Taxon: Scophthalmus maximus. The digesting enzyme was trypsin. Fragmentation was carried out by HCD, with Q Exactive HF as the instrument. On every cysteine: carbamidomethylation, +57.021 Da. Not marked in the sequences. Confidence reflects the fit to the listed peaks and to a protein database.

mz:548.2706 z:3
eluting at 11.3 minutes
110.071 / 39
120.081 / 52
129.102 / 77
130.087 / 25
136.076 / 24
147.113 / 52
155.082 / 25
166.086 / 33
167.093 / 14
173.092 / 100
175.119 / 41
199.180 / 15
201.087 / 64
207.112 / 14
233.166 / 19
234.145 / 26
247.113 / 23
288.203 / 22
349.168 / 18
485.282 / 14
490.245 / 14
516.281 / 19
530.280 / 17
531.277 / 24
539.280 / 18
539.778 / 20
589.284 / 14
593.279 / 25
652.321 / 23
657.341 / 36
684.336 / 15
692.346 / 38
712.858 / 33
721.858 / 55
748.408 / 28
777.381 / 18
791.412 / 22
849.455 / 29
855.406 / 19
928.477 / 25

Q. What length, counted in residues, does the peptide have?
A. 15 residues long.

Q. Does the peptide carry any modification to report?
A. Yes. To be listed: deamidation on N11.

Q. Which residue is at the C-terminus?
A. It is lysine (K).

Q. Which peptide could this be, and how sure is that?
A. AEEGSLQHVVN[+0.9840]ETTK (prob. 0.95)

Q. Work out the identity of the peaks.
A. 110.07 is imm. H, 129.10 is y1-H2O, 130.09 is y1-NH3, 147.11 is y1, 173.09 is a2, 201.09 is b2, 593.28 is y5, 657.34 is y12(2+), 692.35 is y6, 712.86 is y13-H2O(2+), 721.86 is y13(2+), 777.38 is y14-H2O(2+), 791.41 is y7, 928.48 is y8